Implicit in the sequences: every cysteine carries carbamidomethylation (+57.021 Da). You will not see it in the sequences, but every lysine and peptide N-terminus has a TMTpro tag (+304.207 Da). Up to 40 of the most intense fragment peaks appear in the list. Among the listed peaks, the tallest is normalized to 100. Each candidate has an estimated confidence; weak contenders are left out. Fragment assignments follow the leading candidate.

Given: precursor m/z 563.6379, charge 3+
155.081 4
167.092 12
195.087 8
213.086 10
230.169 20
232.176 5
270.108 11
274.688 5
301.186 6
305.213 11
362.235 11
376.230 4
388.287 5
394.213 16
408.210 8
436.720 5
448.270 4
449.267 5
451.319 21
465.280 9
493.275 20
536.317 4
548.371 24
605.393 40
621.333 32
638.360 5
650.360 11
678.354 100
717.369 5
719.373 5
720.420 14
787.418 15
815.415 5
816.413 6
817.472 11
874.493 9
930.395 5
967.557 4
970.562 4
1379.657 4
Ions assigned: 451.319 y1 +K; 548.371 y2 +P; 274.688 y2++; 605.393 y3 +G; 720.420 y4 +D; 817.472 y5 +P; 874.493 y6 +G; 362.235 b1 +G; 493.275 b2 +M; 621.333 b4 +AG; 678.354 b5 +G; 815.415 b6 +H; 408.210 b6++; 436.720 b7++ +G; 465.280 a2; 536.317 a3; 650.360 a5; 787.418 a6; 155.081 int. GP; 167.092 int. GH-CO; 195.087 int. GH; 213.086 int. PD; 270.108 int. GPD; 305.213 cleaved tag
ID: GMAGGHGPDGPK
Confidence: secure
Modified residues: only the fixed ones
Molecular formula: C60[13C]14H119N17[15N]4O21S
Theoretical neutral mass: 1687.8961 Da
Precursor error: -2.5 ppm
Measured neutral mass: 1687.892 Da

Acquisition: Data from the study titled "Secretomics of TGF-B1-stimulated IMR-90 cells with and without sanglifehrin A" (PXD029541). The sample was taken from Homo sapiens. Conditions of this sample: strain: IMR-90; material: lung fibroblast culture supernatant (secretome); method: TMT multiplexed, Orbitrap Fusion Lumos; extract: tryptic peptides. Enzyme used for proteolysis: trypsin.